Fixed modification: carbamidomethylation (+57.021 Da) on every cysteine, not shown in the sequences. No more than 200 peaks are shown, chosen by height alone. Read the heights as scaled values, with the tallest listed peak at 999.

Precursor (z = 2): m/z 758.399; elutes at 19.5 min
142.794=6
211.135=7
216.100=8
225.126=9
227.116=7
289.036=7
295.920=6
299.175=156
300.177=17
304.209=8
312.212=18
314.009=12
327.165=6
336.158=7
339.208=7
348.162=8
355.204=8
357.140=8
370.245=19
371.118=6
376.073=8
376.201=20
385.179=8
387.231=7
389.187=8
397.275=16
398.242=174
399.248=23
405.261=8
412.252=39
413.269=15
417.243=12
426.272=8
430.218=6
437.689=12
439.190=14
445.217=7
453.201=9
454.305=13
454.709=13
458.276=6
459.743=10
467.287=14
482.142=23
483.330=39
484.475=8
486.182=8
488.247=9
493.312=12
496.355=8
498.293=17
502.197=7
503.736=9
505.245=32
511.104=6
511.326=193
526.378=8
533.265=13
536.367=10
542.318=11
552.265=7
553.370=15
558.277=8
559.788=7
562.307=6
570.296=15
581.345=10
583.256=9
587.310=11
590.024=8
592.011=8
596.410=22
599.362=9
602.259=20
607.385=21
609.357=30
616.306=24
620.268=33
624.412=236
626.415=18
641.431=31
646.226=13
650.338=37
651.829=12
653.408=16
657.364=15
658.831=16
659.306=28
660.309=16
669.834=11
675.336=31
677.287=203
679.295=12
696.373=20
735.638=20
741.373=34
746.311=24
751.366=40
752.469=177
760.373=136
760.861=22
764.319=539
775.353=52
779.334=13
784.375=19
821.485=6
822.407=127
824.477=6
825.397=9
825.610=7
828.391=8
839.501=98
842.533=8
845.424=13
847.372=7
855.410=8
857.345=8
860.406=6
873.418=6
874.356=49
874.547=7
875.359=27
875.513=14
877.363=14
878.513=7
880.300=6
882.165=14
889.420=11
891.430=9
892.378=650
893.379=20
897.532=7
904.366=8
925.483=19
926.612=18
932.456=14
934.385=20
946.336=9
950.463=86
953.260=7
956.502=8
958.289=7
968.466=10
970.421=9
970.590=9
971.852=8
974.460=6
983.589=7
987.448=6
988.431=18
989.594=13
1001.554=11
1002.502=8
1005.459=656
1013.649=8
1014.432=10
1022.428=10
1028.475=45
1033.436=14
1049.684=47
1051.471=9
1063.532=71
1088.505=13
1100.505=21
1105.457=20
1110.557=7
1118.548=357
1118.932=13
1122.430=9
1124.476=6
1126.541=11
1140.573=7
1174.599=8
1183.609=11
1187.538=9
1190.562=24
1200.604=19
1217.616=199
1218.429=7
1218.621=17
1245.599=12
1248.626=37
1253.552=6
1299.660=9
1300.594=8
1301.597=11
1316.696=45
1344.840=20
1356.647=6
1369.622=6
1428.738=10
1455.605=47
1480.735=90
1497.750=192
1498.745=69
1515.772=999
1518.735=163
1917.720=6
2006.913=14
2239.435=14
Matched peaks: 1515.77 = precursor, 1005.46 = y9, 892.38 = y8, 764.32 = y7, 1118.55 = y10, 624.41 = b6, 677.29 = y6, 1217.62 = y11, 511.33 = b5, 752.47 = b7, 398.24 = b4, 299.18 = b3, 839.50 = b8, 1316.70 = y12, 483.33 = a5, 650.34 = y12-NH3²⁺, 620.27 = y5, 505.25 = y4, 746.31 = y7-H2O, 399.25 = b4 M+1, 607.39 = b6-NH3, 602.26 = y5-H2O, 893.38 = y8 M+1, 370.25 = a4, 988.43 = y9-NH3, 1218.62 = y11 M+1, 300.18 = b3 M+1, 454.31 = internal VLLQ, 493.31 = b5-H2O, 437.69 = y8-H2O²⁺, 1299.66 = y12-NH3, 216.10 = internal QS, 878.51 = b9-H2O, 987.45 = y9-H2O, 821.49 = b8-H2O
First choice: AQVVLLQSGDENSR
Estimated confidence: 99%
Not ruled out: none in contention
PTMs: none | Elemental formula: C62H106N20O24 | Share of listed intensity explained: 63% | Neutral mass: 1514.783 Da | Order not shown by the fragments: A1-Q2, E11-R14

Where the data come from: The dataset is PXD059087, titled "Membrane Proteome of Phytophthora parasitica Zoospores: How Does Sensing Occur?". Sample source (organism): Phytophthora nicotianae. The sample: material: zoospore flagella membrane fraction; time: zoospore stage; medium: V8 liquid medium, then 2% water agar for 7 days, zoospores released in water; extract: membrane-enriched (Mem-PER), SDS-PAGE gel band in-gel tryptic digest. The proteins underwent trypsin digestion. Analysis was carried out on timsTOF Pro.